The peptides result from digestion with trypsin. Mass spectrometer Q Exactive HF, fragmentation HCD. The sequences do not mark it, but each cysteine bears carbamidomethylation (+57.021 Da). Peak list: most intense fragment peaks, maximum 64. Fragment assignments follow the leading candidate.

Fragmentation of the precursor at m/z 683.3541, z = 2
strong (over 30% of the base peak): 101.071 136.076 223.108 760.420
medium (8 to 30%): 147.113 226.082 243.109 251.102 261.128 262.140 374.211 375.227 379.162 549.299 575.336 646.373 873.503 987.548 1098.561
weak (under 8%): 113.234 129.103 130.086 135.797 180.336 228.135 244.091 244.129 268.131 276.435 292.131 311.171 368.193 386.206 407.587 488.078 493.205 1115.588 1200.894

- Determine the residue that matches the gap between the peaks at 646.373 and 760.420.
  The observed gap, 114.047, agrees with the residue mass of asparagine (N), 114.043.

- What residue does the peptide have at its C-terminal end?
  K (lysine).

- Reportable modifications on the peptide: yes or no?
  Modifications to report: none.

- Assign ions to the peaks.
  - 147.113: y1 +K
- 262.140: y2 +D
- 375.227: y3 +I
- 575.336: y5 +SI
- 646.373: y6 +A
- 760.420: y7 +N
- 873.503: y8 +I
- 987.548: y9 +N
- 251.102: b2 +SY
- 379.162: b3 +Q
- 493.205: b4 +N
- 129.103: y1-H2O
- 130.086: y1-NH3
- 244.129: y2-H2O
- 549.299: y10-H2O++
- 223.108: a2
- 228.135: internal-NI
- 243.109: internal-QN
- 292.131: internal-YQ
- 386.206: internal-INAS
- 101.071: imm Q
- 136.076: imm Y

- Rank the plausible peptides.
  SYQNINASIIDK
Match confidence: 0.99

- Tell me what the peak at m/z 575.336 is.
  Ion y5 is the peak at m/z 575.336: the last 5 residues (SIIDK), charge 1+.

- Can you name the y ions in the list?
  y1, y2, y3, y5, y6, y7, y8 and y9.